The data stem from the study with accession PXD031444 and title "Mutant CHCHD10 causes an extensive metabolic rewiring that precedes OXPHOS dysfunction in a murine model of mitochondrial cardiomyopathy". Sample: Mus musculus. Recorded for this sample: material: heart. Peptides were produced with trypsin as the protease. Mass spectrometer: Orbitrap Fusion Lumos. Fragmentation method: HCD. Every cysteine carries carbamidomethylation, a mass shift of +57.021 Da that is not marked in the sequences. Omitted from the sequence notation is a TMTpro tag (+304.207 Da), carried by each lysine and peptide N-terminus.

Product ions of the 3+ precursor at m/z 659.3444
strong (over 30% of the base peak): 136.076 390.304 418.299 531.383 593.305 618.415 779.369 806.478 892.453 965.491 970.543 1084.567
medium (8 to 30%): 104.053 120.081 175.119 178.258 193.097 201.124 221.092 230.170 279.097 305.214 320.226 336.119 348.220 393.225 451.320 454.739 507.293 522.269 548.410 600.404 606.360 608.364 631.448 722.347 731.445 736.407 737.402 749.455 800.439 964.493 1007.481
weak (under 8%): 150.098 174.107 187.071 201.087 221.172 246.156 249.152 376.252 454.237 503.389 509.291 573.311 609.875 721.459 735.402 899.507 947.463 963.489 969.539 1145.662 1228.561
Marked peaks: 104.053 -> M immonium; 120.081 -> F immonium; 136.076 -> Y immonium; 175.119 -> y1; 187.071 -> internal-GE; 193.097 -> internal-GY-CO; 201.087 -> internal-EA; 201.124 -> internal-IS; 221.092 -> internal-GY; 246.156 -> y2; 279.097 -> internal-YD; 305.214 -> intact tag; 336.119 -> internal-GYD; 390.304 -> a1; 393.225 -> y3; 418.299 -> b1; 503.389 -> a2; 522.269 -> y4; 531.383 -> b2; 593.305 -> y5; 600.404 -> b3-H2O; 618.415 -> b3; 721.459 -> a4; 722.347 -> y6; 731.445 -> b4-H2O; 749.455 -> b4; 779.369 -> y7; 806.478 -> b5; 892.453 -> y8; 969.539 -> b6; 1007.481 -> y9; 1084.567 -> b7
Potential peptides:
1. LISMGYDLGEAEFAR: firm, 99%
Modified residues: only the fixed ones | Molecular formula: C82[13C]7H139N19[15N]2O27S | Mass error: +3.4 ppm | Bond coverage: 14 of 14 | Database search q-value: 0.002 | Organism: Mus musculus | Precursor neutral mass: 1975.011 Da | Order not shown by the fragments: none